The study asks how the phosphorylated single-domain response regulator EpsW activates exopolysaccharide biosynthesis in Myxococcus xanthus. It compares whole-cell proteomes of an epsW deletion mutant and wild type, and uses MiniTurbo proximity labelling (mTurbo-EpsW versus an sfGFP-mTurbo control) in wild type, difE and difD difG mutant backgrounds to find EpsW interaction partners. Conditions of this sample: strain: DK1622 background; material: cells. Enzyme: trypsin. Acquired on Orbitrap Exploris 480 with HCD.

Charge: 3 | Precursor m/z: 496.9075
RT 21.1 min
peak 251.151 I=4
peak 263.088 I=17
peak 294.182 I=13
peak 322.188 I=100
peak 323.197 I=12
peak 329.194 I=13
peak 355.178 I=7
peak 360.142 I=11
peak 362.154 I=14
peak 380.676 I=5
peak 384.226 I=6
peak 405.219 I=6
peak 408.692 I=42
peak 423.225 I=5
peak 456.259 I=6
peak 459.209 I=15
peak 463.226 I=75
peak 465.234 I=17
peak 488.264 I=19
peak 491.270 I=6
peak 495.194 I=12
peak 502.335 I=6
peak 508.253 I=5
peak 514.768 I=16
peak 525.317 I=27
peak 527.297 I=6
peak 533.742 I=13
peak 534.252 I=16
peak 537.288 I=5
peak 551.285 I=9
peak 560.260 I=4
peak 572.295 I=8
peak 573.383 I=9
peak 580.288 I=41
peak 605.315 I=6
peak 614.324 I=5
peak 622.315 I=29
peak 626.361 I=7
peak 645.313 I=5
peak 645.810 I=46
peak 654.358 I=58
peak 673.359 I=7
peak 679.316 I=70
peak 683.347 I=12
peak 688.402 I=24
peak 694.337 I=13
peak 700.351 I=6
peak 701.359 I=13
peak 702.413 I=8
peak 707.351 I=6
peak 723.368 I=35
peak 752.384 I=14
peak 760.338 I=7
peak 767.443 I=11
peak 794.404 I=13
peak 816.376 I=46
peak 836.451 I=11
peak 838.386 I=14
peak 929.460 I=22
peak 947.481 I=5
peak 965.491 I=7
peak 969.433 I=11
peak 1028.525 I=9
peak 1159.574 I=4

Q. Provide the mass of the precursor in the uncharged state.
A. It comes to 1487.701 Da, via (m/z − 1.00728) × 3.

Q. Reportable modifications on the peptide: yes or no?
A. No modification to report.

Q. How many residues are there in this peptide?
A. Residue count: 13.

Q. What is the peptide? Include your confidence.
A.
1. TPMMVIHGGQDFR	near certain, 99%

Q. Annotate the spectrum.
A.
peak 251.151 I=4 [?]
peak 263.088 I=17 [?]
peak 294.182 I=13 [?]
peak 322.188 I=100 [y2]
peak 323.197 I=12 [?]
peak 329.194 I=13 [?]
peak 355.178 I=7 [?]
peak 360.142 I=11 [PMM internal]
peak 362.154 I=14 [MMV internal]
peak 380.676 I=5 [?]
peak 384.226 I=6 [?]
peak 405.219 I=6 [?]
peak 408.692 I=42 [y7^2]
peak 423.225 I=5 [?]
peak 456.259 I=6 [?]
peak 459.209 I=15 [PMMV internal]
peak 463.226 I=75 [y12^3]
peak 465.234 I=17 [y8^2]
peak 488.264 I=19 [?]
peak 491.270 I=6 [?]
peak 495.194 I=12 [?]
peak 502.335 I=6 [?]
peak 508.253 I=5 [?]
peak 514.768 I=16 [y9^2]
peak 525.317 I=27 [?]
peak 527.297 I=6 [?]
peak 533.742 I=13 [?]
peak 534.252 I=16 [?]
peak 537.288 I=5 [?]
peak 551.285 I=9 [?]
peak 560.260 I=4 [b5]
peak 572.295 I=8 [PMMVI internal]
peak 573.383 I=9 [?]
peak 580.288 I=41 [y10^2]
peak 605.315 I=6 [?]
peak 614.324 I=5 [?]
peak 622.315 I=29 [?]
peak 626.361 I=7 [?]
peak 645.313 I=5 [?]
peak 645.810 I=46 [y11^2]
peak 654.358 I=58 [?]
peak 673.359 I=7 [?]
peak 679.316 I=70 [y6]
peak 683.347 I=12 [?]
peak 688.402 I=24 [?]
peak 694.337 I=13 [y12^2]
peak 700.351 I=6 [?]
peak 701.359 I=13 [?]
peak 702.413 I=8 [?]
peak 707.351 I=6 [?]
peak 723.368 I=35 [?]
peak 752.384 I=14 [?]
peak 760.338 I=7 [?]
peak 767.443 I=11 [?]
peak 794.404 I=13 [?]
peak 816.376 I=46 [y7]
peak 836.451 I=11 [?]
peak 838.386 I=14 [?]
peak 929.460 I=22 [y8]
peak 947.481 I=5 [?]
peak 965.491 I=7 [?]
peak 969.433 I=11 [?]
peak 1028.525 I=9 [y9]
peak 1159.574 I=4 [y10]
Probably mixed in: RAEVASSVDATLLR (3+, m/z 496.61): b4 456.259, y4 502.335, b5 527.297, b6 614.324, y6 688.402, b7 701.359